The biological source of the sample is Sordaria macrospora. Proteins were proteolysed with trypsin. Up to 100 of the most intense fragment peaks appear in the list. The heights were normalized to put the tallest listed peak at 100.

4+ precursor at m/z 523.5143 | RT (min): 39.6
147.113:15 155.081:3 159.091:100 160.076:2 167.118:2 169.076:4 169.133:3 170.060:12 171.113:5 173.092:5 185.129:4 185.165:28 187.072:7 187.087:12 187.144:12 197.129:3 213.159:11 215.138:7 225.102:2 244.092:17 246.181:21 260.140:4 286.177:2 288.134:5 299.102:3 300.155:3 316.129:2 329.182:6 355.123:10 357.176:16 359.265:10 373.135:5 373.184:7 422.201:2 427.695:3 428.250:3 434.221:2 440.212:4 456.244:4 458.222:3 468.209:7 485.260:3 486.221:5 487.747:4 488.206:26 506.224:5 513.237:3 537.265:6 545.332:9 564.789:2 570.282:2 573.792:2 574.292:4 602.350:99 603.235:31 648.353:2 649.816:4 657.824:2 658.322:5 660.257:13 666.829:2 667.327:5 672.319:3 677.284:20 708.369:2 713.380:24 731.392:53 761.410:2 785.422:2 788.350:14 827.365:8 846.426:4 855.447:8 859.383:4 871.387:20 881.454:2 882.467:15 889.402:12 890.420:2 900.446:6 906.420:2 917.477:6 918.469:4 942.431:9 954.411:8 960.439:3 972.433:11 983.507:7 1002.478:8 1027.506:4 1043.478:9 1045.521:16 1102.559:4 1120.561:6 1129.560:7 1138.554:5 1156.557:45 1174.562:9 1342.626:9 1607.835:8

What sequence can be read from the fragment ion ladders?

The 4+ precursor ion, m/z 523.5143, has neutral mass 2090.028 Da.

Start at 19.018 (water plus a proton) and follow the y series from the C-terminus:
y1 147.113: +128.095 = K
y2 246.181: +99.068 = V
y3 359.265: +113.084 = L/I
y? 545.332: +186.067 = a gap consistent with W, or A + D, or E + G
y? 602.350: +57.018 = G
y? 731.392: +129.042 = E
y? 917.477: +186.085 = W
Final y -> MH+: 1173.56 = a gap (residues unknown)

The b series is read from the N-terminus and starts from a proton (1.007):
b? 373.184: +372.177 = tentatively W + W
b? 488.206: +115.022 = D
b? 603.235: +115.029 = tentatively D
b? 660.257: +57.022 = G
b? 788.350: +128.093 = K
b? 889.402: +101.052 = T
b? 1002.478: +113.076 = L/I
b? 1174.562: +172.084 = a gap consistent with A + T

These steps get as far as [372.177]D[115.029]GKTL[172.084]WEG[186.067]LVK, leaving the gaps open. I and L are not distinguished.

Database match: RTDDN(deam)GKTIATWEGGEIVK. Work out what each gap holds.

- RTD: calculated 372.176, observed 372.177
- N(deam): calculated 115.027, observed 115.029
- AT: calculated 172.085, observed 172.084
- GE: calculated 186.064, observed 186.067
The whole peptide comes to 2090.028 Da, against 2090.028 measured.

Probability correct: 99%
Peak identities: 147.113 = y1; 155.081 = internal AT-H2O; 159.091 = imm W; 173.092 = internal AT; 185.129 = internal IA; 185.165 = internal IV-CO; 187.072 = internal EG; 187.144 = internal TI-CO; 197.129 = internal TI-H2O; 213.159 = internal IV; 215.138 = internal TI; 244.092 = internal EGG; 246.181 = y2; 260.140 = internal TW-CO; 286.177 = internal TIA; 288.134 = internal TW; 300.155 = internal GEI; 316.129 = internal WE; 357.176 = internal GGEI; 359.265 = y3; 373.135 = internal EGGE; 373.184 = b3; 488.206 = b4; 537.265 = b10++; 545.332 = y5; 602.350 = y6; 603.235 = b5; 660.257 = b6; 672.319 = b12-NH3++; 713.380 = y7-H2O; 731.392 = y7; 788.350 = b7; 871.387 = b8-H2O; 889.402 = b8; 900.446 = y8-NH3; 917.477 = y8; 1002.478 = b9; 1156.557 = b11-H2O; 1174.562 = b11; 1342.626 = b12-H2O